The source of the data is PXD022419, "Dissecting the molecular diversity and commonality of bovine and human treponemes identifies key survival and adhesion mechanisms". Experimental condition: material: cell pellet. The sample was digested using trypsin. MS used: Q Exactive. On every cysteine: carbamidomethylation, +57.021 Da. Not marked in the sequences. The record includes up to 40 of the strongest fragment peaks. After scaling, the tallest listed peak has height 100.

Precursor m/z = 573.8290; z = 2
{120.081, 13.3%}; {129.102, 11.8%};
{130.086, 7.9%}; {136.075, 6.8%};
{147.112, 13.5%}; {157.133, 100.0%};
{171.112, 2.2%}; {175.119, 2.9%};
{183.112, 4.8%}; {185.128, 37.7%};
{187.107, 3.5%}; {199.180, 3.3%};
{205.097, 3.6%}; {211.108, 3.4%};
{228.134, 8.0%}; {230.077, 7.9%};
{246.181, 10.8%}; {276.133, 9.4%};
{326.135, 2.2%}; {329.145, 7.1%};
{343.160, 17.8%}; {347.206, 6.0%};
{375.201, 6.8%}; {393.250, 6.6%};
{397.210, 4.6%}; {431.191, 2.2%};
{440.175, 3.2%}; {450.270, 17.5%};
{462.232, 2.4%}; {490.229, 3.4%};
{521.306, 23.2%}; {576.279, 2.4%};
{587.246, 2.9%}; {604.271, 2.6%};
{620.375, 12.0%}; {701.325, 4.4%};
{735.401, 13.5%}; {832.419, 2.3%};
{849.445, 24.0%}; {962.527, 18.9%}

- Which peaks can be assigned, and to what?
  147.112 y(1), 246.181 y(2), 393.250 y(3), 450.270 y(4), 521.306 y(5), 620.375 y(6), 735.401 y(7), 849.445 y(8), 962.527 y(9), 185.128 b(2), 129.102 y(1)-H2O, 130.086 y(1)-NH3, 832.419 y(8)-NH3, 157.133 a(2), 171.112 internal VA, 205.097 internal GF, 228.134 internal LN, 230.077 internal ND, 276.133 internal AGF, 329.145 internal NDV, 343.160 internal LND, 375.201 internal VAGF, 120.081 imm F

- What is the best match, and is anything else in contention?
  AILNDVAGFVK
Match confidence: secure
Alternatives: none found

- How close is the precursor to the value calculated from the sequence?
  m/z (calc) = 573.8295; error = -0.9 ppm.

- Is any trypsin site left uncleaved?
  None were missed.